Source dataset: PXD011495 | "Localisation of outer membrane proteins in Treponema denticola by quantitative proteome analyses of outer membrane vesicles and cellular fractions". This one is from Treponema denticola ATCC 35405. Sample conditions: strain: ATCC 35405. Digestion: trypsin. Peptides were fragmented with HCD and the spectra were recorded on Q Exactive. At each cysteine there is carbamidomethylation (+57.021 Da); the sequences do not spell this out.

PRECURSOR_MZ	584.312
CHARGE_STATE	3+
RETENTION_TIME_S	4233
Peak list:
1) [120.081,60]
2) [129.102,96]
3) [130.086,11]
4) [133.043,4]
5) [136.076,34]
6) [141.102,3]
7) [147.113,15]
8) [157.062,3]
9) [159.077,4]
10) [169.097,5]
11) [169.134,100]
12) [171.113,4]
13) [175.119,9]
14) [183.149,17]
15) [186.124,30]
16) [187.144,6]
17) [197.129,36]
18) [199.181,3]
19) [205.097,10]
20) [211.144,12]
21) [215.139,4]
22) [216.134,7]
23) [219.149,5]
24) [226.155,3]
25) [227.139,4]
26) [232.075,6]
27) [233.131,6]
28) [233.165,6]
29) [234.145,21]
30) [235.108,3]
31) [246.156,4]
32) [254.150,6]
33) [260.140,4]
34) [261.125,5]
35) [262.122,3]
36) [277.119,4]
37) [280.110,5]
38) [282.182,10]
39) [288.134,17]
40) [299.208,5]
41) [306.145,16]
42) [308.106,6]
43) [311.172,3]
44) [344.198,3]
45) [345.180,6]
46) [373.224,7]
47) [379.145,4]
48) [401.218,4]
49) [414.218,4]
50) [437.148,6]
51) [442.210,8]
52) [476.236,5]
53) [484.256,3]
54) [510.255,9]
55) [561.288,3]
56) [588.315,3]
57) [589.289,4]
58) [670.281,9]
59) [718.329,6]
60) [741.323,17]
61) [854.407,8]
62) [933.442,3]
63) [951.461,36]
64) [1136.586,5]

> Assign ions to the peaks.
y1 at 147.11, y2 at 234.15, y4 at 510.26, y5 at 670.28, y6 at 741.32, y7 at 854.41, y8 at 951.46, y8^2 at 476.24, y10 at 1136.59, b2 at 197.13, b3 at 344.20, b4 at 401.22, y1-H2O at 129.10, y1-NH3 at 130.09, y2-H2O at 216.13, y3-H2O at 345.18, y8-H2O at 933.44, b5-H2O at 484.26, a2 at 169.13, a4 at 373.22, int(GT) at 159.08, int(LG) at 171.11, int(PL-CO) at 183.15, int(GK) at 186.12, int(TL-CO) at 187.14, int(FG) at 205.10, int(PL) at 211.14, int(TL) at 215.14, int(KP) at 226.16, int(AC) at 232.08, int(FE) at 277.12, int(CF-CO) at 280.11, int(PLA) at 282.18, int(FGT-H2O) at 288.13, int(LGK) at 299.21, int(FGT) at 306.15, int(CF) at 308.11, int(ACF) at 379.15, int(CFE) at 437.15, int(PLAC) at 442.21, imm F at 120.08, imm C(cam) at 133.04

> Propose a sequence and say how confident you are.
PVFGTLGKPLACFESK
Est. probability: 99%
Other candidates: none

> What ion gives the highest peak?
m/z 169.134 = a2; the first 2 residues (PV), charge 1+, minus CO.

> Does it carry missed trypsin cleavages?
No, none.

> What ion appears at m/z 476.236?
The annotation at m/z 476.236 is y8^2, which stands for the last 8 residues (PLACFESK), charge 2+.